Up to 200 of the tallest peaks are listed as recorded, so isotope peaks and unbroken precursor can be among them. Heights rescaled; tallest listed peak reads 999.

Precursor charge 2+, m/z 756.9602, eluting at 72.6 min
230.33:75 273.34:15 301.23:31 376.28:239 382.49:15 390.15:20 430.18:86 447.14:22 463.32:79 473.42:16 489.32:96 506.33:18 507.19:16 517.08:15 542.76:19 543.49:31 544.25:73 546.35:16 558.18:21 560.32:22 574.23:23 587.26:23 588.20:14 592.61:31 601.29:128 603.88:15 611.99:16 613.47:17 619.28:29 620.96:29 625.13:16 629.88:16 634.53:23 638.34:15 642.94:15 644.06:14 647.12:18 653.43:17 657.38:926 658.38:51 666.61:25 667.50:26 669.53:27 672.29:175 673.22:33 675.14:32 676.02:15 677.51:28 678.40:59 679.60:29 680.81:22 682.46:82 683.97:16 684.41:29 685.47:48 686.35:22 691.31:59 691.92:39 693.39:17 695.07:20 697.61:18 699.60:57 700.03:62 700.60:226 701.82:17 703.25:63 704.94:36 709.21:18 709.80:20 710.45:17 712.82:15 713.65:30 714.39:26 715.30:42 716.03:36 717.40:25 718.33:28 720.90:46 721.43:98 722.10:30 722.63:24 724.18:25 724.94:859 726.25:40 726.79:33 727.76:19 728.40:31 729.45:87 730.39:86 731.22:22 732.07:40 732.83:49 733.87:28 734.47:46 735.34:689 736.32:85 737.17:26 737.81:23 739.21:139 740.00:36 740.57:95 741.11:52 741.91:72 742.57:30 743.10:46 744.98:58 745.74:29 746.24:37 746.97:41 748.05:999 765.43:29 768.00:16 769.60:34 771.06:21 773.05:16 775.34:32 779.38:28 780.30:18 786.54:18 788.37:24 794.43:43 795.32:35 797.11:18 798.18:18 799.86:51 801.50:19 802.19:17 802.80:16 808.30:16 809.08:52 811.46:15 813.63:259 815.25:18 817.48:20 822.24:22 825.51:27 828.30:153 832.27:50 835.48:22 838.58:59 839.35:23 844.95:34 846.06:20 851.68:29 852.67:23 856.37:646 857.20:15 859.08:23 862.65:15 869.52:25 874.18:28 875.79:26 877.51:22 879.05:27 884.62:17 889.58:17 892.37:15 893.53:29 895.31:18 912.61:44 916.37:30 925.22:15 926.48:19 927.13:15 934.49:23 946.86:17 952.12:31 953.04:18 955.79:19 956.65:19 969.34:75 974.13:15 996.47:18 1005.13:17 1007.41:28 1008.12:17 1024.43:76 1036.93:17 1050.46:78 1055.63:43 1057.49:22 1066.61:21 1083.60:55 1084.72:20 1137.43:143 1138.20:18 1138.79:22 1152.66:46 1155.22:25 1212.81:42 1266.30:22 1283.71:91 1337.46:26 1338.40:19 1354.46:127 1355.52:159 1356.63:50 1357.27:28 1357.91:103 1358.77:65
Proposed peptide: (tmt)-AENGVGVPAIK(tmt), probability 0.99
Modifications: a TMT 6/10/11-plex tag on the N-terminus and a TMT 6/10/11-plex tag on K11
Formula: C62[13C]8H119N15[15N]2O19
Precursor error: -1.2 ppm
Intensity explained: 33%
Cleavages seen: 9 of 10
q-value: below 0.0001
Protein: MAM domain-containing glycosylphosphatidylinositol anchor protein 1 (Mdga1, Q0PMG2)
Precursor neutral mass: 1511.906 Da
Fragment matches:
* 376.28 = y1
* 489.32 = y2
* 560.32 = y3
* 657.38 = y4
* 813.63 = y6
* 912.61 = y7
* 1083.60 = y9
* 301.23 = b1
* 430.18 = b2
* 544.25 = b3
* 601.29 = b4
* 856.37 = b7
* 1024.43 = b9
* 1066.61 = y9-NH3
* 682.46 = b5-H2O
* 729.45 = a6
* 748.05 = precursor-H2O^2
* 658.38 = y4+i
* 857.20 = b7+i
* 1084.72 = y9+i

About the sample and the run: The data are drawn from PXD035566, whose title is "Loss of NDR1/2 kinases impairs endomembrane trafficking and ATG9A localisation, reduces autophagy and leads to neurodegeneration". Sample source (organism): Mus musculus. Sample conditions: strain: C57BL/6J background; material: hippocampus; time: postnatal day 20; extract: total proteome (phospho-enrichment flow-through), high-pH reversed-phase fraction; tmt mix: 5 control and 5 Ndr1/2 double knockout hippocampi; fraction: high-pH fraction 4. The digestion used trypsin. Peptides were fragmented with CID and the spectra were recorded on Orbitrap Eclipse. Fragment tolerance: 0.5 m/z.